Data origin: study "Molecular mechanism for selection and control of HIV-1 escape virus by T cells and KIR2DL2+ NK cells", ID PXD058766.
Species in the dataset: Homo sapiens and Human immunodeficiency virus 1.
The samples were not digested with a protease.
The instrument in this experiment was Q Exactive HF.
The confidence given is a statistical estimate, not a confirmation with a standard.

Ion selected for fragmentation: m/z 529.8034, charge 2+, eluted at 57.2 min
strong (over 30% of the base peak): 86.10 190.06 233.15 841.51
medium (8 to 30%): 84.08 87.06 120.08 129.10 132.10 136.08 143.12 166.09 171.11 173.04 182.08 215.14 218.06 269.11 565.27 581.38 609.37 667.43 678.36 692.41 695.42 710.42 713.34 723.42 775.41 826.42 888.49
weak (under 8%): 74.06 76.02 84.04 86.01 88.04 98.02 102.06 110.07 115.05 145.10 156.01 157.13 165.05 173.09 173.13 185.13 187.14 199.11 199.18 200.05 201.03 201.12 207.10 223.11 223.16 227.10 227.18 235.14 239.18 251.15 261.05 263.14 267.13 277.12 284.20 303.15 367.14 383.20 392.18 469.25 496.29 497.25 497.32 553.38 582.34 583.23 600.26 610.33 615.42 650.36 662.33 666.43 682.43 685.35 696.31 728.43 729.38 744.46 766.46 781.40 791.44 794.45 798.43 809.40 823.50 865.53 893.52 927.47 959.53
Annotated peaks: y1 +F = 166.09, y3 +PE = 392.18, y5 +RN = 662.33, y6 +L = 775.41, y7 +I = 888.49, y8 +A = 959.53, b2 +VA = 171.11, b3 +I = 284.20, b5 +LR = 553.38, b6 +N = 667.43, b8 +PE = 893.52, y2-H2O = 277.12, a2 = 143.12, a8 = 865.53, int. RNPE = 497.25, int. ILRN = 497.32, imm. E-H2O = 84.04, imm. L/I = 86.10, imm. N = 87.06, imm. E = 102.06, imm. F = 120.08
Best hit: VAILRNPEF
Confidence: 99%
PTMs: none
Chemical formula: C49H79N13O13
Theoretical neutral mass: 1057.5920 Da
Backbone bonds with an ion: 7 of 8
Protein's organism: Homo sapiens
Precursor neutral mass: 1057.592 Da
Likely also present: NCPERIITL [z=2] - y1 = 132.10, b2 = 218.06, y2 = 233.15, b5 = 600.26, y5 = 615.42, b6 = 713.34, y6 = 744.46, b7 = 826.42, y7 = 841.51, b8 = 927.47